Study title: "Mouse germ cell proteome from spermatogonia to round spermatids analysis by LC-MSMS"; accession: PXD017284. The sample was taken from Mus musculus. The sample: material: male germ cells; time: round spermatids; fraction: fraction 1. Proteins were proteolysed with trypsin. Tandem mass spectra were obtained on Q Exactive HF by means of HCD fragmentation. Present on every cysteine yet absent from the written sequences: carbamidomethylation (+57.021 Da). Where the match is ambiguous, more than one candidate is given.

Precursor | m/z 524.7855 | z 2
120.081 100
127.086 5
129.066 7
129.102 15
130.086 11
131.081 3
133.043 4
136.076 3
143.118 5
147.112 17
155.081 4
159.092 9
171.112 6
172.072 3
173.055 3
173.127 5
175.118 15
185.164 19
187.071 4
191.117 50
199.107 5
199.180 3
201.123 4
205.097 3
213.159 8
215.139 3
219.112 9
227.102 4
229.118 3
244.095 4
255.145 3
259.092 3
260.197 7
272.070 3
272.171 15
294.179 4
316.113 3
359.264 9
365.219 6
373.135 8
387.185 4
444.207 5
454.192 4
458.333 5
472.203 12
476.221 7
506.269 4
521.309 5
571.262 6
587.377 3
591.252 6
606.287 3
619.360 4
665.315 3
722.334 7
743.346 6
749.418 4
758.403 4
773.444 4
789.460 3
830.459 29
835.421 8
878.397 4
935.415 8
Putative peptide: AFGGEEVVLK
Reliability: near certain
Alternatives: -
Modifications: none
Monoisotopic mass: 1047.5601 Da
Bonds covered: 7 of 9
Taxon: Mus musculus
Order not shown by the fragments: A1-F2, G4-E5
Ion assignments: 147.112: y1 +K, 260.197: y2 +L, 359.264: y3 +V, 458.333: y4 +V, 587.377: y5 +E, 773.444: y7 +GE, 830.459: y8 +G, 219.112: b2 +AF, 129.102: y1-18, 130.086: y1-17, 191.117: a2, 185.164: int VL-28, 187.071: int GE, 201.123: int EV-28, 205.097: int FG, 213.159: int VL, 229.118: int EV, 259.092: int EE, 316.113: int GEE, 373.135: int GGEE, 120.081: imm F
Likely interfering peptide: LGSSLDWDR/2 at m/z 524.75, with 171.112: b2, 175.118: y1, 476.221: y3, 591.252: y4, 878.397: y7, 935.415: y8